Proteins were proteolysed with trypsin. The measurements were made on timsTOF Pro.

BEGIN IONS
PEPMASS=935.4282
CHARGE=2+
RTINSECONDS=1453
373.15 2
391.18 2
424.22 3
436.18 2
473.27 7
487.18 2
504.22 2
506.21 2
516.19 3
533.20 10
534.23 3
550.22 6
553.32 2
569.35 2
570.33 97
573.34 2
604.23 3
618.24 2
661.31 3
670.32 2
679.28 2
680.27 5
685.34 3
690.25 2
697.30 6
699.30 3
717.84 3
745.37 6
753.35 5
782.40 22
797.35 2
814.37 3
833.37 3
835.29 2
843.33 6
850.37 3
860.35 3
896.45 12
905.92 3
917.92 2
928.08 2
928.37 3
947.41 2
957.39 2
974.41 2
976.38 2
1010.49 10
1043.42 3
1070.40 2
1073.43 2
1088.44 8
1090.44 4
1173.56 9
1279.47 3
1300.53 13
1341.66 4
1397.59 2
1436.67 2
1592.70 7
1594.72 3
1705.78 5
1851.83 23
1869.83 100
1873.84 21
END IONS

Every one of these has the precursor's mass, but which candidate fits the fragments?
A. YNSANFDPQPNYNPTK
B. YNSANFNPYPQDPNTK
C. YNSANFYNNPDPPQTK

(C)

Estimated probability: 99%
Explained peaks: 473.27 (y4), 570.33 (y5), 685.34 (y6), 782.40 (y7), 896.45 (y8), 1010.49 (y9), 1173.56 (y10), 717.84 (y12(2+)), 753.35 (y13(2+)), 436.18 (b4), 550.22 (b5), 697.30 (b6), 860.35 (b7), 974.41 (b8), 1088.44 (b9), 1300.53 (b11), 1397.59 (b12), 533.20 (b5-NH3), 679.28 (b6-H2O), 680.27 (b6-NH3), 843.33 (b7-NH3), 957.39 (b8-NH3), 1869.83 (precursor), 424.22 (int. PPQT)